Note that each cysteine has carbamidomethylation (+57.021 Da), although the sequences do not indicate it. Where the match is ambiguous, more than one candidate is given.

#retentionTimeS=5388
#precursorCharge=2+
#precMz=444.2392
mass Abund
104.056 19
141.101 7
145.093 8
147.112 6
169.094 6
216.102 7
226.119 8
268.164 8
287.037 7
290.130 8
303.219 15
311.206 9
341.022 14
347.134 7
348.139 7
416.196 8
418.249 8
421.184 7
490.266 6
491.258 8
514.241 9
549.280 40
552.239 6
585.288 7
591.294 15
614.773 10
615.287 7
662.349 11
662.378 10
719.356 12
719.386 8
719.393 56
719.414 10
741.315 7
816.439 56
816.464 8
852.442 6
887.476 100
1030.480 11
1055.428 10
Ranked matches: {"APGIMDRK": "99%"}
Mods: none
Share of listed intensity explained: 46%
From protein: ATP synthase subunit alpha (atpA, P55987)
Protein positions: 134-141
Neutral mass: 886.464 Da
Annotation: {"141.101": "a2", "147.112": "y1", "226.119": "b3", "268.164": "internal PGI", "303.219": "y2", "418.249": "y3", "549.280": "y4", "662.378": "y5", "719.386": "y6", "816.439": "y7", "887.476": "precursor"}

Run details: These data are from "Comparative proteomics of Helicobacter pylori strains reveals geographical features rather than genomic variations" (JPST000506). Sample conditions: organism: Helicobacter pylori. The protease used was trypsin.